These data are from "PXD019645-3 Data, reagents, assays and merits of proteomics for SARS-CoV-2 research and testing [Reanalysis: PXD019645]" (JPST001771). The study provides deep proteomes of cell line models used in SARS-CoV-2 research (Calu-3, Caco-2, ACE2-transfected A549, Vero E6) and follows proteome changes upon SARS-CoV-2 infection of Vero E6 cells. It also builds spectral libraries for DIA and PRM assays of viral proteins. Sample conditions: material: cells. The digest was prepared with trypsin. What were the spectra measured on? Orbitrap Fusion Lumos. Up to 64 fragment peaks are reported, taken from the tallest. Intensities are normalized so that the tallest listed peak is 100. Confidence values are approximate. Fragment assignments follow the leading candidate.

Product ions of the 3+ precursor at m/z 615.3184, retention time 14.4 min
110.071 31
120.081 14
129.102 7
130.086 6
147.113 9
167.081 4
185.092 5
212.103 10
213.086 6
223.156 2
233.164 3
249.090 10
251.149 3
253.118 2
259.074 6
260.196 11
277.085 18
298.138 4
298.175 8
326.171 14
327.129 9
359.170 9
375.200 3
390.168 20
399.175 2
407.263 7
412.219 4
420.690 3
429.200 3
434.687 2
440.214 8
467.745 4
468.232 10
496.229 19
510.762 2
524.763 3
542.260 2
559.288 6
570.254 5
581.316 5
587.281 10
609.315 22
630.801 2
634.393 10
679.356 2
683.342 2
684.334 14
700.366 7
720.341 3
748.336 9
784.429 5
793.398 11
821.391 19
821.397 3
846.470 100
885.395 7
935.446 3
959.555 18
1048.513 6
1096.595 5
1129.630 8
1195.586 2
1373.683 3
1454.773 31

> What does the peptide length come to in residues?
15 residues.

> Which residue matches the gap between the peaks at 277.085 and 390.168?
Here the gap is 113.083, a match for leucine or isoleucine (L/I) with its residue mass of 113.084.

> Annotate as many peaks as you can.
147.113 y1; 260.196 y2; 407.263 y3; 634.393 y5; 846.470 y7; 959.555 y8; 1096.595 y9; 679.356 y11^2; 1454.773 y12; 784.429 y13^2; 277.085 b2; 390.168 b3; 748.336 b6; 885.395 b7; 129.102 y1-18; 130.086 y1-17; 213.086 b2-64; 259.074 b2-18; 326.171 b3-64; 684.334 b6-64; 821.391 b7-64; 434.687 b7-17^2; 1373.683 b12-64; 249.090 a2; 720.341 a6; 609.315 precursor-18^3; 212.103 int PN; 223.156 int HI-28; 251.149 int HI; 327.129 int PDN; 359.170 int PNF; 375.200 int NLF; 399.175 int NFH; 440.214 int IPDN; 496.229 int PNFH; 587.281 int PDNLF; 700.366 int PDNLFL; 110.071 imm. H; 120.081 imm. F

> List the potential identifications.
  M(+15.99)ELPNFHIPDNLFLK (0.99)

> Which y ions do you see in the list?
y1, y2, y3, y5, y7, y8, y9, y11, y12 and y13.

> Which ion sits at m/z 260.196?
Peak m/z 260.196 -> y2: the last 2 residues (LK), charge 1+.